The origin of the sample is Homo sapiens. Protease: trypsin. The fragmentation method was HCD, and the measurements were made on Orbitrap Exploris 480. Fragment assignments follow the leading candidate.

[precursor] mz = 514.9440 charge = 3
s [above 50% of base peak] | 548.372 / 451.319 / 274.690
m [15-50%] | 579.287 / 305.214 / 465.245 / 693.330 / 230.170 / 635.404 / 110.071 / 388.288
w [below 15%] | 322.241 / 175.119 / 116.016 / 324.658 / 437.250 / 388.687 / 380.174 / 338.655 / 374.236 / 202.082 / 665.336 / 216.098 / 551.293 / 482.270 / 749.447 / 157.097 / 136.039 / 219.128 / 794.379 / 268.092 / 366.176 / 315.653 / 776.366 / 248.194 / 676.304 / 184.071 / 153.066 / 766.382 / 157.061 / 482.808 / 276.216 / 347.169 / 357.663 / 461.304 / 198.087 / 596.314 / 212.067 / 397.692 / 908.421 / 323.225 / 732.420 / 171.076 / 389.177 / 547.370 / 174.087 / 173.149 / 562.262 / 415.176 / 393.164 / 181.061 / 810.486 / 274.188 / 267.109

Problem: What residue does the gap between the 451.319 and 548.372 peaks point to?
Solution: For a gap of 97.053, the match is proline (P), with residue mass 97.053.

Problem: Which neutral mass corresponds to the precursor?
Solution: 1541.810 Da, from (m/z − 1.00728) × 3.

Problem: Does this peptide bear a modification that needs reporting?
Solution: Yes. Present: a TMTpro tag on the N-terminus, carbamidomethylation on C1 and a TMTpro tag on K8.

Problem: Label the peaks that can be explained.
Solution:
- 174.087: internal-NS-28
- 184.071: internal-NS-18
- 198.087: internal-NT-18
- 202.082: internal-NS
- 216.098: internal-NT
- 274.690: y2(2+)
- 305.214: whole tag
- 437.250: a1
- 451.319: y1
- 465.245: b1
- 548.372: y2
- 551.293: a2
- 562.262: b2-17
- 579.287: b2
- 635.404: y3
- 665.336: a3
- 676.304: b3-17
- 693.330: b3
- 732.420: y4-17
- 749.447: y4
- 766.382: a4
- 776.366: b4-18
- 794.379: b4
- 908.421: b5

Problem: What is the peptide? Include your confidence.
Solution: [+304.2071]-C[+57.0215]NNTNSPK[+304.2071]
ID confidence: 0.99

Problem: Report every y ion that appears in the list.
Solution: y1, y2, y3 and y4.